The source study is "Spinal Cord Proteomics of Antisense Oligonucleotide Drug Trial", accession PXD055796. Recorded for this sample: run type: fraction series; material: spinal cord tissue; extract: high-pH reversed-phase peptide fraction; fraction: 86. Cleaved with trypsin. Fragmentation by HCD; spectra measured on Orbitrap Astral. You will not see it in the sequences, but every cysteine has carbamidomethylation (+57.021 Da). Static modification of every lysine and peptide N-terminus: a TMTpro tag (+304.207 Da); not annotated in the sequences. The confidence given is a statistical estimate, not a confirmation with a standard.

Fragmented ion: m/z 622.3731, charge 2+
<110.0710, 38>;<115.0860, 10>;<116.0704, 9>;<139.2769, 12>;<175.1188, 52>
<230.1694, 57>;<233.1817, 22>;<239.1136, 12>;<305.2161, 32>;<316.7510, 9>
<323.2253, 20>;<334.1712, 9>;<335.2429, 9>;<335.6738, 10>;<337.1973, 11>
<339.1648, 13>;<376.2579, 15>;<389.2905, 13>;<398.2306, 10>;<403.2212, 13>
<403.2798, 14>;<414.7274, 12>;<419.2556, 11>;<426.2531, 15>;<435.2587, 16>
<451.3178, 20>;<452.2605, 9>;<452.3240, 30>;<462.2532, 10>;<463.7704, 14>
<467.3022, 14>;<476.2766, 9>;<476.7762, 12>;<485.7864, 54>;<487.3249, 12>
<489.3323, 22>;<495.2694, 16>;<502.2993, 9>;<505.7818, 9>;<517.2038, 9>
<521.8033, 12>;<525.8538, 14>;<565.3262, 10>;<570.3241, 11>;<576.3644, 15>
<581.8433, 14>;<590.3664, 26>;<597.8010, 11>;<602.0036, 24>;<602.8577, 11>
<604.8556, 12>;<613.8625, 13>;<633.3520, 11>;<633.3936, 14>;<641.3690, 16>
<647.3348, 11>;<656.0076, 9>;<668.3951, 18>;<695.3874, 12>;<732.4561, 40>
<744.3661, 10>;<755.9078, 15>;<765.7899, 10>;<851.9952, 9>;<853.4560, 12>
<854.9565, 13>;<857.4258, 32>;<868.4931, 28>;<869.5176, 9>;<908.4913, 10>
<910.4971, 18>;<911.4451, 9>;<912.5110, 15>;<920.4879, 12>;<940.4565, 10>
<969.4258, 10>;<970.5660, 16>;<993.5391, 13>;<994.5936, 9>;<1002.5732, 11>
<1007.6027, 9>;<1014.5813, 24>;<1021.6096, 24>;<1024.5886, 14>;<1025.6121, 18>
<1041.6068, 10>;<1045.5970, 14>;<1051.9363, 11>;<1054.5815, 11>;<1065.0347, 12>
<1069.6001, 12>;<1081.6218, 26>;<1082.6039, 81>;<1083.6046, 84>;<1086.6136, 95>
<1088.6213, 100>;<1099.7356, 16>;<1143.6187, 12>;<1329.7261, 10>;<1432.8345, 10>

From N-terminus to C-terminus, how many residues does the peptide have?
Residues: 9.

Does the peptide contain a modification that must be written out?
Negative.

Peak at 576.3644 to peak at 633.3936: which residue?
The two peaks differ by 57.0292; this matches glycine (G), residue mass 57.0215.

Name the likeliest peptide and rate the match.
AISGVHTVR - 99%

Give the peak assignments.
485.79 -> b7^2, 175.12 -> y1, 732.46 -> b5, 110.07 -> Imm-H, 305.22 -> cleaved tag, 868.49 -> y8, 489.33 -> b2, 668.40 -> y6, 435.26 -> b6^2, 495.27 -> y4-NH3, 970.57 -> b7, 376.26 -> b1, 426.25 -> b6-H2O^2, 576.36 -> b3, 633.39 -> b4, 613.86 -> p-NH3^2, 476.78 -> b7-H2O^2, 869.52 -> b6

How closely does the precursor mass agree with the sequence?
Error -4.2 ppm vs. calculated m/z 622.3757.

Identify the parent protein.
Eukaryotic translation initiation factor 2 subunit 3B (EIF2S3B, Q2VIR3), residues 60 to 68; the same sequence is also encoded elsewhere (other genes: 1).

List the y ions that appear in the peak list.
y1, y6 and y8.